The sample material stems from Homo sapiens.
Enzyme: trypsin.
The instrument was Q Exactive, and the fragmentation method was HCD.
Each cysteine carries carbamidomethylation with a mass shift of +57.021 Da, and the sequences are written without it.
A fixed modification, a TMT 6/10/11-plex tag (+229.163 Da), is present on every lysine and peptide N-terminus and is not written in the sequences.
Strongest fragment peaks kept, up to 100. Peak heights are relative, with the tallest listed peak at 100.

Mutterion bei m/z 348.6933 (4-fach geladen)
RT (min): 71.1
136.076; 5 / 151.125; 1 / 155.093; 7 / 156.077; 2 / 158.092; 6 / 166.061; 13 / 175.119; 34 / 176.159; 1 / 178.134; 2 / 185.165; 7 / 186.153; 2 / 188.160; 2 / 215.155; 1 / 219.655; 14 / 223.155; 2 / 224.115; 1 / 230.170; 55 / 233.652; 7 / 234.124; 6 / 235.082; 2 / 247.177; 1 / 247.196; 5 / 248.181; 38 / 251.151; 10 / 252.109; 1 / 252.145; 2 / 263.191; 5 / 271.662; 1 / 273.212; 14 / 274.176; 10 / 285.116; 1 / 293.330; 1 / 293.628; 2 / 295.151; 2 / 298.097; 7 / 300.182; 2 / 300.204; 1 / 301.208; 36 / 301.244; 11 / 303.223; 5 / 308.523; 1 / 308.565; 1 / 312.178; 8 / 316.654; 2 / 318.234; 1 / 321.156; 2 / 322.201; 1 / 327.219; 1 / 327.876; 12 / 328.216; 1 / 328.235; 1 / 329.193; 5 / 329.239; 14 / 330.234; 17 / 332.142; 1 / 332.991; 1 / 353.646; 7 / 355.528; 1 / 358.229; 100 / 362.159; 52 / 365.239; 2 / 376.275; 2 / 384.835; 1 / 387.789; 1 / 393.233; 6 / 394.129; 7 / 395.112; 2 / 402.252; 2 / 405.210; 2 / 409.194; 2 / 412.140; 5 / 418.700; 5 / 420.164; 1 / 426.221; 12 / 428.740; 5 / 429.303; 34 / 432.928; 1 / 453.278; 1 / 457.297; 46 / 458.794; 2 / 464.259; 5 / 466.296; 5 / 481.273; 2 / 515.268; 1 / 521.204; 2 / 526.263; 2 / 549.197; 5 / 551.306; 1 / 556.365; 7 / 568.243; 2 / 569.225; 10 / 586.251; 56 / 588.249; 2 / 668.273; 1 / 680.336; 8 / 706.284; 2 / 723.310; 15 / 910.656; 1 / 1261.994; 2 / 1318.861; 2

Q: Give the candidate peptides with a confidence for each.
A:
* AGVVIHCNHR (99%)

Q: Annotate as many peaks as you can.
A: {"158.092": "y1-NH3", "175.119": "y1", "223.155": "IH-CO internal", "224.115": "NH-CO internal", "230.170": "intact tag", "251.151": "IH internal", "252.109": "NH internal", "273.212": "a1", "285.116": "y4-NH3^2", "293.628": "y4^2", "295.151": "y2-NH3", "298.097": "HC internal", "301.208": "b1", "312.178": "y2", "330.234": "a2", "353.646": "y5-NH3^2", "358.229": "b2", "362.159": "y5^2", "409.194": "y3-NH3", "412.140": "HCN internal", "418.700": "y6^2", "426.221": "y3", "429.303": "a3", "457.297": "b3", "549.197": "HCNH internal", "556.365": "b4", "568.243": "y4-H2O", "569.225": "y4-NH3", "586.251": "y4", "706.284": "y5-NH3", "723.310": "y5"}

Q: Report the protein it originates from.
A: Polyprenal reductase (SRD5A3, Q9H8P0), residues 232 to 241.

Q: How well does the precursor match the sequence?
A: Error -1.0 ppm vs. calculated m/z 348.6936.